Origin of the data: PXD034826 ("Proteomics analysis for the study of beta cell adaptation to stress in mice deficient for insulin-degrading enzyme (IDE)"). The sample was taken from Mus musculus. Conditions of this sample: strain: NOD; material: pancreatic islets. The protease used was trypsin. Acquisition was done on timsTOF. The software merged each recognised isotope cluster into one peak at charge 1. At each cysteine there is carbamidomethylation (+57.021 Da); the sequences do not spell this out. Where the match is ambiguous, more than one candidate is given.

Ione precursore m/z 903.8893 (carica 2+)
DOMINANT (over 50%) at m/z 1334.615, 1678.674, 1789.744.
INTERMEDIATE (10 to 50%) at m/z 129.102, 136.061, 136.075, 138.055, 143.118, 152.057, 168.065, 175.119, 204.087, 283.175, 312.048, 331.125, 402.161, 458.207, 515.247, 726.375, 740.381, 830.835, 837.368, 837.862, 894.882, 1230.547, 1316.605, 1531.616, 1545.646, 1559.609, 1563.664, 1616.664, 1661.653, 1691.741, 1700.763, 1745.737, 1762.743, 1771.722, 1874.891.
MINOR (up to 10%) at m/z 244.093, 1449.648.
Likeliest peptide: DQNDWIGPPNNNGVTK + a calcium ion in place of two protons (+37.947 Da) (site open)
Reliability: 0.30
Not ruled out: anything else, probability 0.70
Measured neutral mass: 1805.764 Da
Annotated peaks: 129.10 (y1-H2O) | 244.09 (b2) | 837.37 (y15-H2O++) | 837.86 (y15-NH3++) | 894.88 (precursor-H2O++) | 1449.65 (y13) | 1531.62 (a14) | 1545.65 (y14-H2O) | 1559.61 (b14) | 1563.66 (y14) | 1691.74 (y15)